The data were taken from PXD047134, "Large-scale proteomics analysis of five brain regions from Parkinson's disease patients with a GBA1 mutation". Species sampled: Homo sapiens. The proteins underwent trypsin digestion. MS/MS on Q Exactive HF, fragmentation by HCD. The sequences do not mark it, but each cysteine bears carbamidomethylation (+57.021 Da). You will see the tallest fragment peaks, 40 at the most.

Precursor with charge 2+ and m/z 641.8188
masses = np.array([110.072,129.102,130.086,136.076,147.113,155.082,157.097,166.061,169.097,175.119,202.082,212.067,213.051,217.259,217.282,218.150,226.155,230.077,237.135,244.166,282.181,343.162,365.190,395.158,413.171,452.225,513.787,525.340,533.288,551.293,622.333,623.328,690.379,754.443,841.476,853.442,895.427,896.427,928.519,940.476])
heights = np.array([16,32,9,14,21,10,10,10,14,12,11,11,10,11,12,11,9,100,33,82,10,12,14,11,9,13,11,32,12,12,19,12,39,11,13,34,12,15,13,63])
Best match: DNISYGTNSALK
Confidence in the match: 90%
Formula: C54H87N15O21; Calculated monoisotopic mass: 1281.6201 Da; Error: +2.3 ppm; Share of listed intensity explained: 45%; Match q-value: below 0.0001; Protein's organism: Homo sapiens; Observed mass: 1281.623 Da; Order not fixed by the main ion series: D1-N2, G6-L11
Marked peaks: [(147.113, "y1 +K"), (690.379, "y7"), (853.442, "y8 +Y"), (940.476, "y9 +S"), (230.077, "b2 +DN"), (343.162, "b3 +I"), (129.102, "y1-H2O"), (130.086, "y1-NH3"), (212.067, "b2-H2O"), (213.051, "b2-NH3"), (413.171, "b4-NH3"), (202.082, "a2"), (136.076, "imm. Y")]